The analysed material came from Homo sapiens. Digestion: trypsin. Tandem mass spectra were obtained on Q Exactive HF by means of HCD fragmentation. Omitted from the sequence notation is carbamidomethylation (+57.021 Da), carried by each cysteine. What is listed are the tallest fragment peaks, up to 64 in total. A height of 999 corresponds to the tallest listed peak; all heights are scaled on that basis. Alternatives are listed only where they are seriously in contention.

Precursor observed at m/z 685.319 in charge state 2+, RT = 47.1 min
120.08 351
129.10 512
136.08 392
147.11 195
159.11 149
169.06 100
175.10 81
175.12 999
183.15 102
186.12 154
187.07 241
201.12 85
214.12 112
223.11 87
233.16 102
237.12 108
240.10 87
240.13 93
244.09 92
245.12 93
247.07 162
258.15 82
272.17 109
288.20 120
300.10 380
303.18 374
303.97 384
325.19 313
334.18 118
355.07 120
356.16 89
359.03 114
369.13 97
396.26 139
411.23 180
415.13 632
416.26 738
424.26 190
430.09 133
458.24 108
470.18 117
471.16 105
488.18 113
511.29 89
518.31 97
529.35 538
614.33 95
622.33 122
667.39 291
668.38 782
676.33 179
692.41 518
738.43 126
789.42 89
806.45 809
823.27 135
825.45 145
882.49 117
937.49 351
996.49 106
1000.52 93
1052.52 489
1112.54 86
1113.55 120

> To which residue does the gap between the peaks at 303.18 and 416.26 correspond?
The spacing of 113.08 matches leucine or isoleucine (L/I), whose residue mass is 113.08.

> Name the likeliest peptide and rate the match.
EGMDMNYIIQR (confident)

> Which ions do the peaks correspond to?
136.08 [immonium Y], 169.06 [b2-H2O], 175.12 [y1], 187.07 [b2], 247.07 [int. MD], 300.10 [b3-H2O], 303.18 [y2], 415.13 [b4-H2O], 416.26 [y3], 529.35 [y4], 692.41 [y5], 789.42 [y6-NH3], 806.45 [y6], 823.27 [b7-H2O], 937.49 [y7], 1052.52 [y8]

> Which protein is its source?
SAP30-binding protein (SAP30BP, Q9UHR5), residues 145 to 155.